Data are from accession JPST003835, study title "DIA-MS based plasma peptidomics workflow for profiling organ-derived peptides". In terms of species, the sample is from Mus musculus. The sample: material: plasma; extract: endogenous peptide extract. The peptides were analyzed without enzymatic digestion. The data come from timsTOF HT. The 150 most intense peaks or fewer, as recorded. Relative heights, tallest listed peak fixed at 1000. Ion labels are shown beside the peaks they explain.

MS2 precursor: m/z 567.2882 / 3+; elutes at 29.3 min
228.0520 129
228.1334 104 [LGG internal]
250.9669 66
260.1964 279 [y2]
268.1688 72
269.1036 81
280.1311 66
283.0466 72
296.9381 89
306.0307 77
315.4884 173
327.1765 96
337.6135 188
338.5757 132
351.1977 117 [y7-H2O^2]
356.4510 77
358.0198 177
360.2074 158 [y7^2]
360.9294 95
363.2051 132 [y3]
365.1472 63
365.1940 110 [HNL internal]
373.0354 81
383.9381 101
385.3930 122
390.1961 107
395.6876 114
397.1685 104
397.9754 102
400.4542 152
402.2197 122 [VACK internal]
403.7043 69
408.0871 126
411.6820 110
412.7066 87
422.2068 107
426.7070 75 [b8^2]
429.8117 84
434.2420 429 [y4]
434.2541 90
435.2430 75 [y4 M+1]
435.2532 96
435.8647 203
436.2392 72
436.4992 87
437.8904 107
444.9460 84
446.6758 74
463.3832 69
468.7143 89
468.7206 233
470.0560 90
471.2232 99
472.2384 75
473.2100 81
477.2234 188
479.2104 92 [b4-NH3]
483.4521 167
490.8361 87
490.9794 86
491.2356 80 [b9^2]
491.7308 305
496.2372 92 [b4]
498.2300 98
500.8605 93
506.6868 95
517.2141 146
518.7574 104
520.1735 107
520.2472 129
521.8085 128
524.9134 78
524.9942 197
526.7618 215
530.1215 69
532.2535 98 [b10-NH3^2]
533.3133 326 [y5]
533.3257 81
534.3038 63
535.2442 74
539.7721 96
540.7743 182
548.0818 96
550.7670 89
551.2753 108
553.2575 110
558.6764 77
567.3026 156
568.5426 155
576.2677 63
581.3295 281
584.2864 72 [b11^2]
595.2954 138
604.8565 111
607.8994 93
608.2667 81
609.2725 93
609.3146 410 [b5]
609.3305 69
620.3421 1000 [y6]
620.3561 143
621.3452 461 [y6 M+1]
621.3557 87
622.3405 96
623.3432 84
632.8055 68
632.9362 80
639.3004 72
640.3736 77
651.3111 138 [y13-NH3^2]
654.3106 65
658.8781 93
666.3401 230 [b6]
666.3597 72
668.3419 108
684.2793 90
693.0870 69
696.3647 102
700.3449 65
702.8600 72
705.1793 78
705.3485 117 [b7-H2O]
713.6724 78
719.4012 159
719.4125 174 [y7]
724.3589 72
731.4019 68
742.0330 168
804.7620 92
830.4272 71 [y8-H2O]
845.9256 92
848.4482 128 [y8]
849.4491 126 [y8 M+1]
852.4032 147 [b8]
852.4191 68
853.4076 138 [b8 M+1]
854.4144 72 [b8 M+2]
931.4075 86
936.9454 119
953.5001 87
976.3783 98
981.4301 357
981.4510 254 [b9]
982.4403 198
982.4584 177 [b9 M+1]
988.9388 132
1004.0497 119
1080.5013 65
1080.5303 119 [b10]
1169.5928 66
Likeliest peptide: LMHNLGGEEVSVACKL (near certain)
PTMs: none | Chemical formula: C72H122N20O23S2 | Matched intensity: 32% | Backbone bonds with an ion: 10 of 15 | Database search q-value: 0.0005 | From protein: Alpha-2-HS-glycoprotein (Ahsg, P29699) | Precursor neutral mass: 1698.843 Da